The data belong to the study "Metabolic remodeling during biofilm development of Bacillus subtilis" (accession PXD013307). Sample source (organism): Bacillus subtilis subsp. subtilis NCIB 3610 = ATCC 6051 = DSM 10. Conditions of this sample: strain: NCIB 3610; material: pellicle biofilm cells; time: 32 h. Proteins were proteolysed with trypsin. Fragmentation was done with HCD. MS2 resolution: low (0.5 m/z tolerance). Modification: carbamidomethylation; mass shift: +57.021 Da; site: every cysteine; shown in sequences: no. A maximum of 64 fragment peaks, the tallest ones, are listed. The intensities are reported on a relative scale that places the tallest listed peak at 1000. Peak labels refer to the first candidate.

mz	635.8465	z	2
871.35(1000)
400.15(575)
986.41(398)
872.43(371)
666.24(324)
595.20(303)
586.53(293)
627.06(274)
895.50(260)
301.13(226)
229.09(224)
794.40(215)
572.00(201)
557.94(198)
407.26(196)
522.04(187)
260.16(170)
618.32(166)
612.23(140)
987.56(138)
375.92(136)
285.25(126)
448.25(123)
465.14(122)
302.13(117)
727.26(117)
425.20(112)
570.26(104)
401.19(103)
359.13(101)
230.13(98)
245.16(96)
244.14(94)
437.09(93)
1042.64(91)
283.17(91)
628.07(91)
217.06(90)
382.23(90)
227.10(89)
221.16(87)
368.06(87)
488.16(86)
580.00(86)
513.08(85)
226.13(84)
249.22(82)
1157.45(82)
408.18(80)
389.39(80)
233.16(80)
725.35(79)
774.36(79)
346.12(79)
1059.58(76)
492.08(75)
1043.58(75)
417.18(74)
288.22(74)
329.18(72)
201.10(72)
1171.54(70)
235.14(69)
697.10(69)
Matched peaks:
871.35: y7+
400.15: b4+
986.41: y8+
872.43: y7+ isotope
586.53: y10++
557.94: y9++
407.26: y3+
260.16: y2+
987.56: y8+ isotope
285.25: b3+
570.26: y4+
401.19: b4+ isotope
382.23: b4-H2O+
774.36: y6+
1171.54: y10+
Sequence: VGKDPFGYFLK [firm]
Molecular formula: C63H91N13O15
Calculated mass: 1269.6758 Da
Precursor mass error: +2.1 ppm
Bond coverage: 8 of 10
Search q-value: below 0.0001
Protein: Uncharacterized sugar kinase YdjE (ydjE, O34768)
Location: 59-69
Organism: Bacillus subtilis
Precursor neutral mass: 1269.678 Da
Order taken from the database: F6-G7, L10-K11